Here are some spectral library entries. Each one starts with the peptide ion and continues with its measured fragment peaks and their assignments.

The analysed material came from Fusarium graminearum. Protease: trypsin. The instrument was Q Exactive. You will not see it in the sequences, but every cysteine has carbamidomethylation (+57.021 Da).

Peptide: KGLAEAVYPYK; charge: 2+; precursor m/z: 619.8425
86.097: 78% = Imm-L/I
87.056: 7%
92.283: 8%
101.072: 6%
101.108: 7% = a1
102.056: 10% = Imm-E
110.072: 23%
120.081: 18%
129.067: 7%
129.103: 100% = y1-H2O
130.087: 28% = y1-NH3
131.082: 5%
136.076: 63% = Imm-Y
141.102: 7%
143.118: 7% = GL-CO internal
147.113: 52% = y1
159.077: 7%
169.098: 9% = b2-NH3
171.114: 7% = GL internal
173.129: 15%
175.119: 19%
178.054: 6%
185.165: 8%
186.088: 5%
186.125: 12% = b2
197.165: 5%
199.182: 9%
200.141: 5%
201.124: 8%
207.114: 5%
210.026: 11%
213.160: 6%
223.107: 5%
226.119: 5%
228.135: 6%
233.129: 19% = YP-CO internal
240.134: 6%
242.152: 7% = GLA internal
244.130: 13%
244.166: 9%
261.125: 17% = YP internal
310.178: 18% = y2
341.146: 5%
341.183: 31%
370.249: 5% = b4
371.197: 5% = GLAE internal
387.187: 6%
407.230: 57% = y3
570.293: 22% = y4
611.335: 5% = prec-NH3(2+)
650.290: 4%
658.338: 5%
669.396: 28% = b7
740.400: 6% = y6
797.389: 5%
804.455: 6%
832.463: 35% = b8
869.447: 6% = y7
883.420: 7%
923.441: 5% = y8-NH3
926.388: 7%
940.473: 18% = y8
1039.486: 6%
1110.594: 15% = y10
Match confidence: near certain